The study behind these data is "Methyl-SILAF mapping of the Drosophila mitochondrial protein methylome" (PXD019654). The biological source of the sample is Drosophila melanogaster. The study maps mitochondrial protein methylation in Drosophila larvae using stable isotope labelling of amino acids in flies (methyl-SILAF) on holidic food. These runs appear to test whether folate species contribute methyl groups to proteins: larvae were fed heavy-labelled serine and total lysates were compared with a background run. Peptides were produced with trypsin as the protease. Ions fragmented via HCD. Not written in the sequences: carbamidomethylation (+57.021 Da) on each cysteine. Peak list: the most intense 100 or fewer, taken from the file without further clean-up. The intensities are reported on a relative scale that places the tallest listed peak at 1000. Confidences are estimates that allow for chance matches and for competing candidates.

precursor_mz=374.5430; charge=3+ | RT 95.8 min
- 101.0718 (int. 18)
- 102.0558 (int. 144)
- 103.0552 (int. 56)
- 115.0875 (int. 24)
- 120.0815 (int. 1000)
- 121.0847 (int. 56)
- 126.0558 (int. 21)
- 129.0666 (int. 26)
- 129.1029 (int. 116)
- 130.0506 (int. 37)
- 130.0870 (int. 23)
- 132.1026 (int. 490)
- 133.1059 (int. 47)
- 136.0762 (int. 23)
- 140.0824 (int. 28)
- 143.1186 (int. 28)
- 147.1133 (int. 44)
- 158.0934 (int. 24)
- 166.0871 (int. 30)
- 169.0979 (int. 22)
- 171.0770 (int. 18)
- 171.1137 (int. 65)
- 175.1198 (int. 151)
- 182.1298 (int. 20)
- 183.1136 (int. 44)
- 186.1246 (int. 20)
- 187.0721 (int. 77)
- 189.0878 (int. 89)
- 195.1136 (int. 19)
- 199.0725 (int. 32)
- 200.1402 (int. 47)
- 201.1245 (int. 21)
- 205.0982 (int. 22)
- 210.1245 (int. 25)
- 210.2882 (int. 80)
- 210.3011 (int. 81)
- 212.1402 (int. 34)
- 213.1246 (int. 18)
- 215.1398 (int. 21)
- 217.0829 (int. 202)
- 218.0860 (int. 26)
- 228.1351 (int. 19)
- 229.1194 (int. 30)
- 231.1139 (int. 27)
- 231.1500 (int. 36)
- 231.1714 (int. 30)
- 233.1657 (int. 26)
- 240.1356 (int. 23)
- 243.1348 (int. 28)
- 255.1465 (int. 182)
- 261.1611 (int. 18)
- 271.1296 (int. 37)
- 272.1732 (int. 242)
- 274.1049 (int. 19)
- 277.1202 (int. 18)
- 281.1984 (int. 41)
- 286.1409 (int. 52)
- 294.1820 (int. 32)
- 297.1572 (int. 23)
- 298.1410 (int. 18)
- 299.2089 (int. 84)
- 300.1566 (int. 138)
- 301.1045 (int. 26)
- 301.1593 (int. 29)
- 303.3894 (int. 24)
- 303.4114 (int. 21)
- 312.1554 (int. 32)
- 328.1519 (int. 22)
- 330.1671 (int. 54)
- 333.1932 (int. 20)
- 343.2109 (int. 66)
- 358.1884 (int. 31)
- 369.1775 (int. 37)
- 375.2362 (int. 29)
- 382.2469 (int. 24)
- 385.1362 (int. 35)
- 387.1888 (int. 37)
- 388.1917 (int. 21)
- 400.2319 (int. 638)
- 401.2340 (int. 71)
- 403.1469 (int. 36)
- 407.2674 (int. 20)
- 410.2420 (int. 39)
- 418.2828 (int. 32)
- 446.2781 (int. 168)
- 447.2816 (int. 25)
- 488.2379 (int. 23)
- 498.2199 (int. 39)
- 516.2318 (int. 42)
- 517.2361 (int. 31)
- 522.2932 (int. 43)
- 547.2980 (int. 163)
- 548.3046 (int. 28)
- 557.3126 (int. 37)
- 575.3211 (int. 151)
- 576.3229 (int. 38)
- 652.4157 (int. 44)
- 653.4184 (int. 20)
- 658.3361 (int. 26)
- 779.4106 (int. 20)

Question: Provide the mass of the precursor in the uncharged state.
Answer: The expression (m/z − 1.00728) × 3 evaluates to 1120.607 Da.

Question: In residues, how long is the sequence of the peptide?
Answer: It contains 10 residues.

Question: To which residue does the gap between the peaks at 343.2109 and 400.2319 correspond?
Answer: The two peaks differ by 57.0210; this matches glycine (G), residue mass 57.0215.

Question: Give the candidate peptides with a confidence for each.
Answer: KGLFEFGAPR
Conf.: confident

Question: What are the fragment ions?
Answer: int(GA-CO) (101.0718), E immonium (102.0558), F immonium (120.0815), F immonium iso1 (121.0847), int(GA) (129.0666), int(GL-CO) (143.1186), y1-NH3 (158.0934), b2-NH3 (169.0979), int(GL) (171.1137), y1 (175.1198), b2 (186.1246), int(FG) (205.0982), int(LF-CO) (233.1657), y2-NH3 (255.1465), int(LF) (261.1611), y2 (272.1732), int(FE) (277.1202), b3-H2O (281.1984), b3 (299.2089), y3 (343.2109), y4 (400.2319), y4 iso1 (401.2340), a4 (418.2828), b4 (446.2781), b4 iso1 (447.2816), y5 (547.2980), y5 iso1 (548.3046), b5-H2O (557.3126), b5 (575.3211), b5 iso1 (576.3229), y6-H2O (658.3361), b7 (779.4106)